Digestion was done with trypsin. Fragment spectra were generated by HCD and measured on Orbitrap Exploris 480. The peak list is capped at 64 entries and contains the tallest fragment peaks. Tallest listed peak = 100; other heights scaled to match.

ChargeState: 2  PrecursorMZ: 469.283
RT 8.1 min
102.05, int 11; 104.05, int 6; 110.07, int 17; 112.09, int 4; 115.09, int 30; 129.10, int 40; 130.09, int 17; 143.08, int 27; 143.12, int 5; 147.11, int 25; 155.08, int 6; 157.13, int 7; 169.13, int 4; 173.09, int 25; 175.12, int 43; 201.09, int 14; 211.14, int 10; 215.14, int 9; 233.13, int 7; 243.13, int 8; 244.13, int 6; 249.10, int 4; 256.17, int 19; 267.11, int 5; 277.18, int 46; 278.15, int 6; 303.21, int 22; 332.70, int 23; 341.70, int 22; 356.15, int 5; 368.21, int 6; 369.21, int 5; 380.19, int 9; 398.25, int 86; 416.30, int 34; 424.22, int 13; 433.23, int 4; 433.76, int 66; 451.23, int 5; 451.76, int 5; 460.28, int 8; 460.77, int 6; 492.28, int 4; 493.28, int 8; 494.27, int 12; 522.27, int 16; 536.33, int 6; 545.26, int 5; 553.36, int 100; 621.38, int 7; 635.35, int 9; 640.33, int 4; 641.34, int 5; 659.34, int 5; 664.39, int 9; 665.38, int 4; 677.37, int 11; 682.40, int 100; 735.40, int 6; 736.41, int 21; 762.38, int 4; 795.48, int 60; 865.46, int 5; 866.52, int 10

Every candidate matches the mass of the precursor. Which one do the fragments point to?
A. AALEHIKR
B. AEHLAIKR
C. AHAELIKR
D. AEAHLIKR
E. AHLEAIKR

AALEHIKR, option A. Matched b and y ions: 15 for A, 9 for B, 7 for C, 8 for D and 8 for E.

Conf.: 0.99
Identified fragments: 682.40 y5, 553.36 y4, 398.25 y6^2, 433.76 y7^2, 795.48 y6, 277.18 y4^2, 175.12 y1, 416.30 y3, 115.09 a2, 143.08 b2, 332.70 y5-18^2, 303.21 y2, 341.70 y5^2, 256.17 b3, 110.07 immonium H, 522.27 b5, 494.27 a5, 102.05 immonium E, 866.52 y7, 635.35 b6, 664.39 y5-18, 215.14 internal LE-28, 243.13 internal LE, 536.33 y4-17, 267.11 internal EH, 665.38 y5-17, 112.09 immonium R-17, 249.10 internal EH-18